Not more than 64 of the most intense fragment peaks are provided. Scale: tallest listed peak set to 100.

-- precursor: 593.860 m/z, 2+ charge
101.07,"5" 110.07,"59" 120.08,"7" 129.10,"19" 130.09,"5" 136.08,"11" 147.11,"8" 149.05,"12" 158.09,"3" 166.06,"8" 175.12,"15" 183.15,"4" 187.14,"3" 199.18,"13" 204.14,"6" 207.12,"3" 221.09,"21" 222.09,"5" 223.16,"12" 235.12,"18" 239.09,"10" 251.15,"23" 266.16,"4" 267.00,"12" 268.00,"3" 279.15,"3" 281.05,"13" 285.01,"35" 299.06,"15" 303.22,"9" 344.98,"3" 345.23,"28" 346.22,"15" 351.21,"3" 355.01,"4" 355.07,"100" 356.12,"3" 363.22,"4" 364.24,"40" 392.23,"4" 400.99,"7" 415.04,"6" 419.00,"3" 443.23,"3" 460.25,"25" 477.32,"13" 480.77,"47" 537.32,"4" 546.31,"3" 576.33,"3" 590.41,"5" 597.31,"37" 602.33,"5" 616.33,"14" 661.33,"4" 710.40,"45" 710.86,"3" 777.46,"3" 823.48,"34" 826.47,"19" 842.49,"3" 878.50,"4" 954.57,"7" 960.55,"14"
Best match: LIHLLHN(deam)GLR
Reliability: near certain, 99%
Modifications: deamidation on N7
Calculated mass: 1185.6982 Da
Share of listed intensity explained: 49%
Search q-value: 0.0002
Source protein: RNA-binding protein RMD9, mitochondrial (RMD9, P53140)
Location: 154-163
Organism: Saccharomyces cerevisiae
Ions assigned: 110.07 [Imm-H] | 158.09 [y1-17] | 175.12 [y1] | 199.18 [a2] | 223.16 [int(IH-28)] | 251.15 [int(IH)] | 345.23 [y3] | 346.22 [b3-18] | 364.24 [b3] | 443.23 [y4-17] | 460.25 [y4] | 477.32 [b4] | 480.77 [y8^2+] | 537.32 [y9^2+] | 597.31 [y5] | 710.40 [y6] | 823.48 [y7] | 842.49 [b7] | 960.55 [y8]

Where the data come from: Sample: Saccharomyces cerevisiae. Sample conditions: material: mitochondria; genotype: fmp40 deletion; method: Orbitrap Exploris 480, DDA positive mode. The peptides come from proteins digested with trypsin. Fragment ions were generated by HCD.